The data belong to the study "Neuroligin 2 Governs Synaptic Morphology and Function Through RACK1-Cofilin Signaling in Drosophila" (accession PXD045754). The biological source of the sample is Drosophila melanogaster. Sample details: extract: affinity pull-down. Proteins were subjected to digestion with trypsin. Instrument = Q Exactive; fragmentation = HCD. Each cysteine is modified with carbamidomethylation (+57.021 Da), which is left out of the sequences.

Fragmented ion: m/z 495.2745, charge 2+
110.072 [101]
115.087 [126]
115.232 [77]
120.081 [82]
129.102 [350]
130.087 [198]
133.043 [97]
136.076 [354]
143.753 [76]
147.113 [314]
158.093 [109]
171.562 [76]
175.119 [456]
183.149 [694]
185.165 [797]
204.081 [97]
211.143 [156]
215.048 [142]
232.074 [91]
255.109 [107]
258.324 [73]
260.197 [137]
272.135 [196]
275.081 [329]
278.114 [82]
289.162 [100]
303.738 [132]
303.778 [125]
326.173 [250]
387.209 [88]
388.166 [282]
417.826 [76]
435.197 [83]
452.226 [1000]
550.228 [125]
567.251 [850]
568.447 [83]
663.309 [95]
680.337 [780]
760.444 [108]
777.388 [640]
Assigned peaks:
- y1, 175.119
- y2, 289.162
- y3, 452.226
- y4, 567.251
- y5, 680.337
- y6, 777.388
- y1-17, 158.093
- y2-17, 272.135
- y3-17, 435.197
- y4-17, 550.228
- y5-17, 663.309
- a2, 185.165
- int(IP-28), 183.149
- int(IP), 211.143
- int(YN), 278.114
- int(PLD), 326.173
- Imm-Y, 136.076
Peptide: VIPLDYNR 99%
Molecular formula: C45H72N12O13
Calculated monoisotopic mass: 988.5342 Da
Share of listed intensity explained: 67%
Bonds covered: 6 of 7
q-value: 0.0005
Order not fixed by the main ion series: V1-I2